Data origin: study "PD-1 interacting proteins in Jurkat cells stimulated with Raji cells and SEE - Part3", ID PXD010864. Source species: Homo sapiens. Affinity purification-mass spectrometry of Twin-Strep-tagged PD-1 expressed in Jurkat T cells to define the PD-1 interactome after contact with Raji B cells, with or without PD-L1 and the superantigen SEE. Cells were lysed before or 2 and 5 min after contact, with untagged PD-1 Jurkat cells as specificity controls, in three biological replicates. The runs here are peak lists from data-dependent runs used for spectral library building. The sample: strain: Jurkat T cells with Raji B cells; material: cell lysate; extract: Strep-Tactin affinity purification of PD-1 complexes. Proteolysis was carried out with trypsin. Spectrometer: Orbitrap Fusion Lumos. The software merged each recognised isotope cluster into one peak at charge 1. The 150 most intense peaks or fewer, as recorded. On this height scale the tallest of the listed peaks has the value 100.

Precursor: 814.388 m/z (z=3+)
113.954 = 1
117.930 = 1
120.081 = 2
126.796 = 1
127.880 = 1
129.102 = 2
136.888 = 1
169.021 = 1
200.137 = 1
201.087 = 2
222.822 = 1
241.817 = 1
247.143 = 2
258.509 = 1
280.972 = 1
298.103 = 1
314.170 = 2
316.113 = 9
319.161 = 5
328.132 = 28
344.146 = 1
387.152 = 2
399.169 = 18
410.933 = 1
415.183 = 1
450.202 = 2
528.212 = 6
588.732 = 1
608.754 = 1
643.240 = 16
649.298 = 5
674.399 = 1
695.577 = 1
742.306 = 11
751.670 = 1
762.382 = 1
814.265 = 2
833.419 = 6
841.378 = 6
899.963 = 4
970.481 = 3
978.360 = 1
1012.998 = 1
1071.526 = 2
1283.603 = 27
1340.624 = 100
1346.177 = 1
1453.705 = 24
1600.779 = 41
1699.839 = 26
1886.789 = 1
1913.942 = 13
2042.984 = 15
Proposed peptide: C[Pyro-carbamidomethyl]LAAEDVVFIGPDTHAIQAMGDK [likely]
Measured neutral mass: 2440.142 Da
Matched peaks: 120.081 immonium F, 129.102 y1-18, 201.087 internal AE, 247.143 internal VF, 298.103 internal AED-18, 314.170 internal DVV, 316.113 internal AED, 319.161 y3, 328.132 b3, 344.146 internal EDV, 387.152 internal AAED, 399.169 b4, 415.183 internal AEDV, 450.202 y4, 528.212 b5, 643.240 b6, 649.298 y6, 742.306 b7, 762.382 y7, 833.419 y8, 841.378 b8, 899.963 y17^2+, 970.481 y9, 1012.998 y19-18^2+, 1071.526 y10, 1283.603 y12, 1340.624 y13, 1453.705 y14, 1600.779 y15, 1699.839 y16, 1913.942 y18, 2042.984 y19